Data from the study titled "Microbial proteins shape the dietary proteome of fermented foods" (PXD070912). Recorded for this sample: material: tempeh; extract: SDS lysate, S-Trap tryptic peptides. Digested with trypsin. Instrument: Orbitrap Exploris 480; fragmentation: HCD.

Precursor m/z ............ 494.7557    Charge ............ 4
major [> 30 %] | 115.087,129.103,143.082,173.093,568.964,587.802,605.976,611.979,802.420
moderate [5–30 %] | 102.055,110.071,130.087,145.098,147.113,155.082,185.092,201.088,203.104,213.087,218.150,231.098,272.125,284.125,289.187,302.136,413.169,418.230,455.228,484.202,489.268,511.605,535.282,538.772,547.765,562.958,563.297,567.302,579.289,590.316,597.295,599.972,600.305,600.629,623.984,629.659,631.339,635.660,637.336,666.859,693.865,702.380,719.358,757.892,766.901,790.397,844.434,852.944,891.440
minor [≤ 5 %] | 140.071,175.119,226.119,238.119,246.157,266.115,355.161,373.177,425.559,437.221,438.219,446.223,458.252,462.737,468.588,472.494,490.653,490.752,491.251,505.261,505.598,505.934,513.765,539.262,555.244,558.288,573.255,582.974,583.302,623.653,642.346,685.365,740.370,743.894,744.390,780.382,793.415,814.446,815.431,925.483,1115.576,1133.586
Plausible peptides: {"AAETAEAAKNKTAETAEAAK": "99%"}
Theoretical neutral mass: 1974.9858 Da
Bonds covered: 18 of 19
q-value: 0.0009
Matched peaks:
- a2, 115.087
- b2, 143.082
- y1-18, 129.103
- y17^3+, 568.964
- y18^3+, 611.979
- y16^2+, 802.420
- int TA, 173.093
- y14^2+, 702.380
- immonium E, 102.055
- int AE, 201.088
- y15^2+, 766.901
- y19^3+, 635.660
- y8, 790.397
- y17^2+, 852.944
- y16^3+, 535.282
- y9, 891.440
- y1, 147.113
- y7, 719.358
- y13^2+, 666.859
- y3^2+, 145.098
- y6, 590.316
- y12^2+, 631.339
- int AET, 302.136
- y3, 289.187
- y1-17, 130.087
- int ET-18, 213.087
- int AET-18, 284.125
- b3, 272.125
- int ET-28, 203.104
- y2, 218.150
- int TA-18, 155.082
- int ET, 231.098
- y15^3+, 511.605
- y15-18^2+, 757.892
- y4, 418.230
- y5, 489.268
- y17-17^2+, 844.434
- y14-17^2+, 693.865
- y11-18^2+, 558.288
- y11, 1133.586
- y14^3+, 468.588
- y9^2+, 446.223
- y11-18, 1115.576
- b4-18, 355.161
- y9-18^2+, 437.221
- b6-18, 555.244
- y16-18^2+, 793.415
- b6, 573.255